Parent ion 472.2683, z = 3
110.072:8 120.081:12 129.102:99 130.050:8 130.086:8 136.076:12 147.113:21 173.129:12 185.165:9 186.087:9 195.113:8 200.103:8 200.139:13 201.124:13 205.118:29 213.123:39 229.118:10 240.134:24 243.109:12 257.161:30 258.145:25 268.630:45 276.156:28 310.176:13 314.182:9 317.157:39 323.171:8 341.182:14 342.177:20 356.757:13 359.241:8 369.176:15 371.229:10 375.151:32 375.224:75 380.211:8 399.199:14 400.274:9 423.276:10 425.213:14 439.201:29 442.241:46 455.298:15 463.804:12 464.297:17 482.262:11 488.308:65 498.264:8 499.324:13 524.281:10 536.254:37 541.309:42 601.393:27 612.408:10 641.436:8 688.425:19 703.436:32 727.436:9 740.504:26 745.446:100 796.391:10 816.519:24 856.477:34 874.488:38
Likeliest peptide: AKNAGVEGSLIVEK (0.99)
Mods: none
Bonds covered: 11 of 13
Protein: 60 kDa heat shock protein, mitochondrial (HSPD1, P10809)
Order not fixed by the main ion series: A1-K2, A4-G5
Annotation: [(147.113, "y1"), (276.156, "y2"), (375.224, "y3"), (488.308, "y4"), (601.393, "y5"), (688.425, "y6"), (745.446, "y7"), (874.488, "y8"), (200.139, "b2"), (314.182, "b3"), (442.241, "b5"), (541.309, "b6"), (129.102, "y1-H2O"), (130.086, "y1-NH3"), (258.145, "y2-H2O"), (727.436, "y7-H2O"), (856.477, "y8-H2O"), (425.213, "b5-NH3"), (524.281, "b6-NH3"), (796.391, "b9-H2O"), (173.129, "int. SL-CO"), (186.087, "int. NA"), (201.124, "int. SL"), (229.118, "int. VE"), (243.109, "int. NAG"), (342.177, "int. NAGV"), (371.229, "int. GSLI")]
Looks chimeric with: KLGTKIVSV/2 at m/z 472.81, with y2 205.118, b6 641.436, y7 703.436, b7 740.504, y8 816.519

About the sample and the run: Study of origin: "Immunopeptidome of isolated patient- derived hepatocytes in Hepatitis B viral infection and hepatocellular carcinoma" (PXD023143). Biological source: Homo sapiens. Conditions of this sample: extract: HLA-I bound peptides (immunoprecipitation). The experiment did not involve protease digestion of the sample. Recorded with HCD fragmentation (instrument: Orbitrap Fusion Lumos).